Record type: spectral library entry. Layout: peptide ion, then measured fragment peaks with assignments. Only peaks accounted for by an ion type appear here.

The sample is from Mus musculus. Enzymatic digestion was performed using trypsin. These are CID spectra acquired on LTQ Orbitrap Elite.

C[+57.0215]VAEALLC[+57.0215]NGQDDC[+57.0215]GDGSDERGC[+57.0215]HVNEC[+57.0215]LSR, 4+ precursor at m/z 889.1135
331.144 8 b3
460.186 10 b4
531.225 10 b5
592.591 7 y15+++
626.298 7 b6-H2O
644.309 22 b6
703.289 5 y18+++
757.391 23 b7
758.843 18 y12++
778.352 6 y6
779.978 5 y20+++
841.661 18 y22+++
879.690 17 y23+++
917.429 8 b8
933.025 53 y24+++
933.360 100 y24+++ M+1
970.718 50 y25+++
974.407 6 y17++
1008.417 35 y26+++
1032.097 29 y27+++
1032.432 69 y27+++ M+1
1054.412 8 y18++
1054.913 13 y18++ M+1
1075.113 19 y28+++
1075.445 44 y28+++ M+1
1098.792 85 y29+++
1111.930 6 y19++
1169.460 8 y20++
1261.997 5 y22++
1319.028 5 y23++
Match confidence: firm